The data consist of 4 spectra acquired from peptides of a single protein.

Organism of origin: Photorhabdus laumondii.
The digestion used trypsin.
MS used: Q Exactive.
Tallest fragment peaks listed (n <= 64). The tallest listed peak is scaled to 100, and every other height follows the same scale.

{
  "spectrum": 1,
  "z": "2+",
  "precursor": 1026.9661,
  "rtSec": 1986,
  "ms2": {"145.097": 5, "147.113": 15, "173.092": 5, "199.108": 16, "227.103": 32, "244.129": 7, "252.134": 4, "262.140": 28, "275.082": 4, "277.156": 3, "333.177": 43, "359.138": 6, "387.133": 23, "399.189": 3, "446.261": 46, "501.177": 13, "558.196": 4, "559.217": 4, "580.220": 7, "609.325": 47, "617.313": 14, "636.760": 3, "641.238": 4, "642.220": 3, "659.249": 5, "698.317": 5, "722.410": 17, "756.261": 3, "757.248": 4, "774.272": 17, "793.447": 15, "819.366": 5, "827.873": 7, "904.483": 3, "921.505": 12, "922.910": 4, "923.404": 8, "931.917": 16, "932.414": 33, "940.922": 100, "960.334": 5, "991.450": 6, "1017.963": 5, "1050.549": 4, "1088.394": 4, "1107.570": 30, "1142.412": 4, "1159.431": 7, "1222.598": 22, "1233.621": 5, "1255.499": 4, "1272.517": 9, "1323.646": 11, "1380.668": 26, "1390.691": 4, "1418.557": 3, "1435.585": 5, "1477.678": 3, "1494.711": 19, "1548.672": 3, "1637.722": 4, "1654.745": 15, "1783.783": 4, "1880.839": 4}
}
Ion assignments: 147.113: y1 | 262.140: y2 | 333.177: y3 | 446.261: y4 | 609.325: y5 | 722.410: y6 | 793.447: y7 | 921.505: y8 | 1050.549: y9 | 1107.570: y10 | 1222.598: y11 | 1323.646: y12 | 1380.668: y13 | 1494.711: y14 | 1654.745: y15 | 827.873: y15(2+) | 1783.783: y16 | 1880.839: y17 | 940.922: y17(2+) | 991.450: y18(2+) | 173.092: b2 | 399.189: b4 | 559.217: b5 | 244.129: y2-H2O | 904.483: y8-NH3 | 1477.678: y14-NH3 | 1637.722: y15-NH3 | 819.366: y15-NH3(2+) | 931.917: y17-H2O(2+) | 932.414: y17-NH3(2+) | 252.134: b3-H2O | 145.097: a2 | 1017.963: p-H2O(2+) | 199.108: int(TP) | 227.103: int(PE) | 275.082: int(C[Carbamidomethyl]N) | 277.156: int(LY) | 387.133: int(PEC[Carbamidomethyl]) | 501.177: int(PEC[Carbamidomethyl]N) | 558.196: int(PEC[Carbamidomethyl]NG) | 659.249: int(PEC[Carbamidomethyl]NGT)
Shortlist:
* ATPEC[Carbamidomethyl]NGTDGEQALYLADK [0.99]

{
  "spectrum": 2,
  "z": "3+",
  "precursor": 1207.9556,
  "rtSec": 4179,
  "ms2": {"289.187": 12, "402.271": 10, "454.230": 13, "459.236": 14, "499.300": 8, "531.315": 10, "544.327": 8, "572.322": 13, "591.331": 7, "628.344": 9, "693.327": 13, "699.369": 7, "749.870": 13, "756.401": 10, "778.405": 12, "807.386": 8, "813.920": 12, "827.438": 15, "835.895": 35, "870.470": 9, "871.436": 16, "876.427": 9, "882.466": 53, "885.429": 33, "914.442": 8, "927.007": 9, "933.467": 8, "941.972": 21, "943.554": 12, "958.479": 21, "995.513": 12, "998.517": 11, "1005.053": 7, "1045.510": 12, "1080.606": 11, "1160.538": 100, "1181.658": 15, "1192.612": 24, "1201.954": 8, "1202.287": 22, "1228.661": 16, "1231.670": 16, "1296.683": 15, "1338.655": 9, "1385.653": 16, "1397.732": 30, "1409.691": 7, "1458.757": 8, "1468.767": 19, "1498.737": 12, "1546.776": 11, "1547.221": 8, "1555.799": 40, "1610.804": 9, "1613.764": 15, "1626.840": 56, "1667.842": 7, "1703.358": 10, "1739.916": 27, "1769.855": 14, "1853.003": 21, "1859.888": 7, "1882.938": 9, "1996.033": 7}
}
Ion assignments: 289.187: y3 | 402.271: y4 | 531.315: y5 | 943.554: y9 | 1080.606: y10 | 1181.658: y11 | 591.331: y11(2+) | 1296.683: y12 | 1397.732: y13 | 699.369: y13(2+) | 1468.767: y14 | 1555.799: y15 | 778.405: y15(2+) | 1626.840: y16 | 813.920: y16(2+) | 1739.916: y17 | 870.470: y17(2+) | 1853.003: y18 | 927.007: y18(2+) | 1005.053: y20(2+) | 1231.670: y24(2+) | 499.300: b4 | 628.344: b5 | 756.401: b6 | 827.438: b7 | 958.479: b8 | 1045.510: b9 | 1160.538: b10 | 1385.653: b12 | 693.327: b12(2+) | 1498.737: b13 | 749.870: b13(2+) | 1613.764: b14 | 807.386: b14(2+) | 835.895: b15(2+) | 1769.855: b16 | 885.429: b16(2+) | 1882.938: b17 | 941.972: b17(2+) | 1996.033: b18 | 998.517: b18(2+) | 1610.804: b30(2+) | 876.427: b16-H2O(2+) | 933.467: b17-NH3(2+) | 1201.954: p-H2O(3+) | 1202.287: p-NH3(3+) | 454.230: int(DPQI)
Shortlist:
* RQTIEQAMSDPQIDGVLIASATDTHADLIELAAK [0.99]

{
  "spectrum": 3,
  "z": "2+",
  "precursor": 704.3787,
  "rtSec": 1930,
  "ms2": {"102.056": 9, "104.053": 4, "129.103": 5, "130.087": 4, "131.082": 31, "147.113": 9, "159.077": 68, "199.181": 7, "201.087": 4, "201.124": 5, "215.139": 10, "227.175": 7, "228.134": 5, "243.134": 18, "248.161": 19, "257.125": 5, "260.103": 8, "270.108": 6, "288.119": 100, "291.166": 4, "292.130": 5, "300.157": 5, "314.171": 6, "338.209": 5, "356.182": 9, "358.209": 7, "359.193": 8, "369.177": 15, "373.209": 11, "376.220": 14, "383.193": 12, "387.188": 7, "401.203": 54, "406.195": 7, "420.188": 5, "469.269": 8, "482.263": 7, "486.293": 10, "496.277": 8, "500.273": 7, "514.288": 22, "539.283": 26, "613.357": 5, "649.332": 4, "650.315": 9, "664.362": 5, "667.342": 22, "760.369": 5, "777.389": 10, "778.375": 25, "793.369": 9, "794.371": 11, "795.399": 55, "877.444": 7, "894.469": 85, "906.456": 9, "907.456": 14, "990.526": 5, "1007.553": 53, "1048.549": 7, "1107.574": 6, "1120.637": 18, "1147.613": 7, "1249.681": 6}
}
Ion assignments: 147.113: y1 | 248.161: y2 | 376.220: y3 | 539.283: y4 | 667.342: y5 | 795.399: y6 | 894.469: y7 | 1007.553: y8 | 1120.637: y9 | 1249.681: y10 | 159.077: b2 | 288.119: b3 | 401.203: b4 | 514.288: b5 | 613.357: b6 | 129.103: y1-H2O | 130.087: y1-NH3 | 358.209: y3-H2O | 359.193: y3-NH3 | 649.332: y5-H2O | 650.315: y5-NH3 | 777.389: y6-H2O | 778.375: y6-NH3 | 877.444: y7-NH3 | 990.526: y8-NH3 | 270.108: b3-H2O | 383.193: b4-H2O | 496.277: b5-H2O | 131.082: a2 | 373.209: a4 | 486.293: a5 | 199.181: int(LL-CO) | 201.087: int(AE) | 215.139: int(EL-CO) | 227.175: int(LL) | 228.134: int(VQ) | 243.134: int(EL) | 257.125: int(QQ) | 292.130: int(QY) | 314.171: int(AEL) | 420.188: int(QQY) | 102.056: immonium E
Shortlist:
* SAELLVQQYQTK [0.99]

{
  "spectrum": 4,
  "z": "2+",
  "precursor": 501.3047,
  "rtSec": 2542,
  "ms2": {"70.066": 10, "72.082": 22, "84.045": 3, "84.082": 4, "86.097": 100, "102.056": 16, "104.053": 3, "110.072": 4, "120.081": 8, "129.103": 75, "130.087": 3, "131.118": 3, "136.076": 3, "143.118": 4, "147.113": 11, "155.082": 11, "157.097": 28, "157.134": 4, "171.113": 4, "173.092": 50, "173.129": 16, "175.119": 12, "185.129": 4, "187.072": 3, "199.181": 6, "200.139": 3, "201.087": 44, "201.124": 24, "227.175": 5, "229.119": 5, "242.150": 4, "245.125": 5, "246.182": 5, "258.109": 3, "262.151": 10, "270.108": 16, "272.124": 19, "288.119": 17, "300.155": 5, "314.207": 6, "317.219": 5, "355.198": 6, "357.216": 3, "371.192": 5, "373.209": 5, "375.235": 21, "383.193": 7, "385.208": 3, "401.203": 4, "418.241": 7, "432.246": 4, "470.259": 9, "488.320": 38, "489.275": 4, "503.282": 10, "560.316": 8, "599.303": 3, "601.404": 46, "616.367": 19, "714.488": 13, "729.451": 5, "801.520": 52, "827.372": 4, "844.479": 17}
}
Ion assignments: 175.119: y1 | 262.151: y2 | 375.235: y3 | 488.320: y4 | 601.404: y5 | 714.488: y6 | 801.520: y7 | 201.087: b2 | 288.119: b3 | 401.203: b4 | 245.125: y2-NH3 | 270.108: b3-H2O | 383.193: b4-H2O | 173.092: a2 | 373.209: a4 | 173.129: int(SL-CO) | 199.181: int(LL-CO) | 201.124: int(SL) | 227.175: int(LL) | 314.207: int(SLL) | 84.045: immonium E-H2O | 86.097: immonium L/I | 102.056: immonium E
Shortlist:
* AESLLIISR [0.99]

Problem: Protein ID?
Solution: Inositol 2-dehydrogenase (iolG, A0A6L9JH77).

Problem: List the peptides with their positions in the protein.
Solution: SAELLVQQYQTK (38-49), RQTIEQAMSDPQIDGVLIASATDTHADLIELAAK (50-83), AESLLIISR (142-150), ATPECNGTDGEQALYLADK (297-315).

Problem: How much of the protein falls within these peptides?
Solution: 74 of 328 residues; coverage 23%.